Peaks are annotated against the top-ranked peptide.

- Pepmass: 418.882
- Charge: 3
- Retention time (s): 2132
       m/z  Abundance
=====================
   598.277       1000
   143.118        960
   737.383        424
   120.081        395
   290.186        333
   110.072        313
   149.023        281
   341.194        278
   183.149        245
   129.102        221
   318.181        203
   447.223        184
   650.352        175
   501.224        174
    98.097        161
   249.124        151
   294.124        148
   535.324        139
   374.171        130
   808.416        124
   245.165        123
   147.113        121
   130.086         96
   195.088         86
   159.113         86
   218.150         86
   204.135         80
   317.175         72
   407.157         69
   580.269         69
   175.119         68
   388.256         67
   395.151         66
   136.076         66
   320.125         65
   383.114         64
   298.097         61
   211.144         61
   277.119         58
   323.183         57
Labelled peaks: 147.113 (y1 +K), 204.135 (y2 +G), 341.194 (y3 +H), 501.224 (y4 +C[Carbamidomethyl]), 598.277 (y5 +P), 808.416 (y7 +PL), 318.181 (b2 +[Carbamidomethyl]-IF), 447.223 (b3 +E), 129.102 (y1-H2O), 130.086 (y1-NH3), 323.183 (y3-H2O), 143.118 (a1), 290.186 (a2), 183.149 (int(PL-CO)), 195.088 (int(HG)), 211.144 (int(PL)), 249.124 (int(FE-CO)), 277.119 (int(FE)), 298.097 (int(C[Carbamidomethyl]H)), 374.171 (int(FEP)), 395.151 (int(PC[Carbamidomethyl]H)), 110.072 (immonium H), 120.081 (immonium F)
Peptide: [Carbamidomethyl]-IFEPLPC[Carbamidomethyl]HGK
Confidence: 0.70

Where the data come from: The sample material stems from Schistosoma mansoni. The sample: material: esophageal fragment; time: adult, 45 days after mouse infection. Digestion enzyme: trypsin.